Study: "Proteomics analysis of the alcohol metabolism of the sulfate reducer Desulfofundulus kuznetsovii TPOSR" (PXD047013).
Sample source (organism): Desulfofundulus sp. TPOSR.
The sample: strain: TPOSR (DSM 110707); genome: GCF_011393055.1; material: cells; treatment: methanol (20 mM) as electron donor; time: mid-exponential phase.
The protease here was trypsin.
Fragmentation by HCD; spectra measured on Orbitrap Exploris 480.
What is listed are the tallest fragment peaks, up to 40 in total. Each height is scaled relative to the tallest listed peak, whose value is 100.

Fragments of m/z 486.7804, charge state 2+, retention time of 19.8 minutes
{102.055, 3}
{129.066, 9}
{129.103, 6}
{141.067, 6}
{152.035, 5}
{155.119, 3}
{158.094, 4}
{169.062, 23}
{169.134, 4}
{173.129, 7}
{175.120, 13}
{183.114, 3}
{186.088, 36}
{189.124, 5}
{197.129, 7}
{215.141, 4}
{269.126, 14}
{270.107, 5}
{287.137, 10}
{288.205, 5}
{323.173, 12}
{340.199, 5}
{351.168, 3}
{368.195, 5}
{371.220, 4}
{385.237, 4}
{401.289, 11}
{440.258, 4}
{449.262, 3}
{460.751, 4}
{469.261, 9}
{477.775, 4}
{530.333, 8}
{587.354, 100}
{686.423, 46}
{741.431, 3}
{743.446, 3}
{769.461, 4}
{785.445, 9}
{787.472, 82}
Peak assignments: 175.12: y1 | 288.21: y2 | 401.29: y3 | 530.33: y4 | 587.35: y5 | 686.42: y6 | 787.47: y7 | 186.09: b2 | 287.14: b3 | 769.46: y7-H2O | 385.24: y7-H2O²⁺ | 449.26: y8-H2O²⁺ | 169.06: b2-NH3 | 269.13: b3-H2O | 270.11: b3-NH3 | 368.20: b4-H2O | 158.09: a2 | 477.78: prec-H2O²⁺ | 102.06: imm(E)
First choice: GQTVGELIR [99%]
PTMs: none | Theoretical neutral mass: 971.5400 Da | Precursor mass error: +6.4 ppm | Explained intensity: 77% | Cleavage: one end was not made by the enzyme | Order taken from the database: G1-Q2